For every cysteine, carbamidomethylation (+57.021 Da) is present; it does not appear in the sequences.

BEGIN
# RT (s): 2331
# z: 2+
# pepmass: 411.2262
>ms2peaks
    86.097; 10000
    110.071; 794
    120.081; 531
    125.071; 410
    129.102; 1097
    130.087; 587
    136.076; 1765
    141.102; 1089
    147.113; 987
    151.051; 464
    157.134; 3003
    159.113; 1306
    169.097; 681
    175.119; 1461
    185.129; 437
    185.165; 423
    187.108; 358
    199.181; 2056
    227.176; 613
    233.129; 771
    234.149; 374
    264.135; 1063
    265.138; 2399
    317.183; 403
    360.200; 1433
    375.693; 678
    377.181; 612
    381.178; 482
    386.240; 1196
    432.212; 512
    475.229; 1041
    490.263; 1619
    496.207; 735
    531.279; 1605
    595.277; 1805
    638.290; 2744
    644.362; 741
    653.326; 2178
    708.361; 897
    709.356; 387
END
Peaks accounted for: 86.10 (imm. L/I) | 129.10 (y1-H2O) | 130.09 (y1-NH3) | 147.11 (y1) | 199.18 (a2) | 227.18 (b2) | 317.18 (y3-CH4SO) | 381.18 (y3) | 432.21 (y4-CH4SO) | 496.21 (y4) | 531.28 (y5-CH4SO) | 595.28 (y5) | 644.36 (y6-CH4SO) | 708.36 (y6)
Call: ILVDM[Oxidation]SK [99%]
Calculated mass: 820.4364 Da
Precursor error: +1.7 ppm
Share of listed intensity explained: 44%
Bonds covered: 5 of 6
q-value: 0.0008
Protein's organism: Bombyx mori
Neutral mass: 820.438 Da
Residues whose order the peaks leave open: M5-S6

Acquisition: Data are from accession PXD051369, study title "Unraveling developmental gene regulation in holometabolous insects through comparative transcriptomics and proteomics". The specimen is from Bombyx mori. Sample conditions: material: whole animal; time: egg, freshly laid (white); stage: egg. The digesting enzyme was trypsin. The instrument was Orbitrap Exploris 480, and the fragmentation method was HCD.